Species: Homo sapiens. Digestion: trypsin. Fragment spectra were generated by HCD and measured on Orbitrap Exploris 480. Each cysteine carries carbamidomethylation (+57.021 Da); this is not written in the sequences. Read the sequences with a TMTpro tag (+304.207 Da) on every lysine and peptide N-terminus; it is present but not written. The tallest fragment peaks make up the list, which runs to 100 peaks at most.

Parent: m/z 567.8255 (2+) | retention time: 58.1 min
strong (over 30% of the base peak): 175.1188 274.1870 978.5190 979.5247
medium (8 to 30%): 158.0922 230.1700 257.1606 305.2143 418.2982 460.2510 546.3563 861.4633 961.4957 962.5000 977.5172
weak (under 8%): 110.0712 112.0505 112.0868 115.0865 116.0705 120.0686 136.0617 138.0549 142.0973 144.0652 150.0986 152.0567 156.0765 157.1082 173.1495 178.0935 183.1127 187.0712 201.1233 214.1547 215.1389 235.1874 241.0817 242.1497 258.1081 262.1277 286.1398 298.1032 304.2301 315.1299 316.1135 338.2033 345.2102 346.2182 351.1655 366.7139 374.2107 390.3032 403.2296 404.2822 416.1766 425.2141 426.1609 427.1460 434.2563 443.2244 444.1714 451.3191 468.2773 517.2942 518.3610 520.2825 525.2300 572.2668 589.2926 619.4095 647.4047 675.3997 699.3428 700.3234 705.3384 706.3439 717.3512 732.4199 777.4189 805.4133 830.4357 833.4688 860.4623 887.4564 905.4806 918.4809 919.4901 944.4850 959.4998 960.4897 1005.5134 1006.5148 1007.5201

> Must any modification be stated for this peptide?
No modifications to list.

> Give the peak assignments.
175.1188 (y1 +R) | 274.1870 (y2 +V) | 403.2296 (y3 +E) | 460.2510 (y4 +G) | 589.2926 (y5 +E) | 717.3512 (y6 +Q) | 418.2982 (b1 +L) | 546.3563 (b2 +Q) | 675.3997 (b3 +E) | 732.4199 (b4 +G) | 861.4633 (b5 +E) | 157.1082 (y1-H2O) | 158.0922 (y1-NH3) | 257.1606 (y2-NH3) | 443.2244 (y4-NH3) | 572.2668 (y5-NH3) | 699.3428 (y6-H2O) | 700.3234 (y6-NH3) | 390.3032 (a1) | 518.3610 (a2) | 647.4047 (a3) | 833.4688 (a5) | 286.1398 (int GEV) | 298.1032 (int EGE-H2O) | 315.1299 (int QEG) | 316.1135 (int EGE) | 444.1714 (int QEGE) | 112.0868 (Imm-R-NH3) | 305.2143 (whole tag)

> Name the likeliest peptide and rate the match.
  LQEGEVR	0.99